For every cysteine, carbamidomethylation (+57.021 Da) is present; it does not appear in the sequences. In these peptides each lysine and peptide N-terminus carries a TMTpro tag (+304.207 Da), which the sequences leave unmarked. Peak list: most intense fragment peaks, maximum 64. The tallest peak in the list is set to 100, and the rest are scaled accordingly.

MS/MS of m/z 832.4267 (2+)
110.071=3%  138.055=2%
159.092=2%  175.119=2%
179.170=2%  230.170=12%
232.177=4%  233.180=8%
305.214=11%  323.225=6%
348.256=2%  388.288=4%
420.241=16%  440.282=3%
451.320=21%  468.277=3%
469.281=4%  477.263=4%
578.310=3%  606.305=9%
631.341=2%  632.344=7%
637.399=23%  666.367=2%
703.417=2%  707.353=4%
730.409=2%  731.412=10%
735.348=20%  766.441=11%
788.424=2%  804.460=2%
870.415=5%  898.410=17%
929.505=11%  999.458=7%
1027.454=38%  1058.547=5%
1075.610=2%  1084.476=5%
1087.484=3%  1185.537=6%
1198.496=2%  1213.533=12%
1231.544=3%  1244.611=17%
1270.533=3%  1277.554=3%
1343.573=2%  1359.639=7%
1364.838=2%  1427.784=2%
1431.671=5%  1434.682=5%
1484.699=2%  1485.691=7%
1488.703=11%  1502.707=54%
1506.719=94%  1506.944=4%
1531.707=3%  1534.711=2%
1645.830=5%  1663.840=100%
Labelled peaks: 451.320: y1+ +K, 637.399: y2+ +W, 766.441: y3+ +E, 929.505: y4+ +Y, 1058.547: y5+ +E, 1244.611: y7+ +GE, 420.241: b1+ +D, 477.263: b2+ +G, 606.305: b3+ +E, 735.348: b4+ +E, 898.410: b5+ +Y, 1027.454: b6+ +E, 1213.533: b7+ +W, 578.310: a3+, 707.353: a4+, 870.415: a5+, 999.458: a6+, 1185.537: a7+, 1663.840: parent+, 159.092: imm W, 305.214: tag ion
Suggested sequence: DGEEYEWK
Conf.: 99%
Other possibilities: none
PTMs: only the fixed ones | Formula: C63[13C]14H112N12[15N]4O24 | Calculated mass: 1662.8386 Da | Mass error: +0.1 ppm | Intensity explained: 53% | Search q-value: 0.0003 | From protein: Sodium bicarbonate cotransporter 3 (Slc4a7, Q9R1N3) | Measured neutral mass: 1662.839 Da

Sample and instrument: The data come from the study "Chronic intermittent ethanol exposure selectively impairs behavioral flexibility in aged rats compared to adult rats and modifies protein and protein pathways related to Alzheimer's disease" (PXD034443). Organism(s): Rattus norvegicus. The sample: material: hippocampus; time: aged (70 weeks old at start); tmt mix: ethanol gavage and water gavage rats; fraction: 13. Cleavage enzyme: trypsin. Instrument = Q Exactive HF.